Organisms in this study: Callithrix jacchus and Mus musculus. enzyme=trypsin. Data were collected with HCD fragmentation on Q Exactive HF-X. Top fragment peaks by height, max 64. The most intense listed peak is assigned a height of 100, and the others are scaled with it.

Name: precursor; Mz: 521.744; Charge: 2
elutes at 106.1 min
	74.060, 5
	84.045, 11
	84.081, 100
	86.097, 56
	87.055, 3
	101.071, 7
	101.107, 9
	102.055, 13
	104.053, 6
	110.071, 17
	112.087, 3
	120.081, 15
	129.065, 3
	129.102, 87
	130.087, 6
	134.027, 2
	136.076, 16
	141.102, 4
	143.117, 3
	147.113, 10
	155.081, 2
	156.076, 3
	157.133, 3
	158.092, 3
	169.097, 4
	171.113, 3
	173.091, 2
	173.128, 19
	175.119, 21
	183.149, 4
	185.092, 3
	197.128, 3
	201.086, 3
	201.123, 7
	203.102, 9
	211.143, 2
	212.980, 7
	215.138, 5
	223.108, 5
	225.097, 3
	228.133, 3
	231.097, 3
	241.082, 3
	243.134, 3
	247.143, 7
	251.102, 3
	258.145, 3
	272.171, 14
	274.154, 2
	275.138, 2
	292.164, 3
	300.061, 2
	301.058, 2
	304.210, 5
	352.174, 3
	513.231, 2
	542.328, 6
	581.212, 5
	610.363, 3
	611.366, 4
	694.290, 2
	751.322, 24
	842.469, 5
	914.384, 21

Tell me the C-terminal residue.
Arginine, symbol R.

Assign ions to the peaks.
175.119 -> y1, 581.212 -> y4, 694.290 -> y5, 751.322 -> y6, 914.384 -> y7, 292.164 -> b2, 158.092 -> y1-NH3, 274.154 -> b2-H2O, 275.138 -> b2-NH3, 101.107 -> a1, 513.231 -> precursor-NH3^2, 84.081 -> Imm-K-NH3, 86.097 -> Imm-L/I, 87.055 -> Imm-N, 104.053 -> Imm-M, 112.087 -> Imm-R-NH3, 136.076 -> Imm-Y

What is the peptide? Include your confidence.
KYGLNMC(cm)R (high)

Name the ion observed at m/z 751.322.
The peak at m/z 751.322 comes from y6, that is, the last 6 residues (GLNMCR), charge 1+.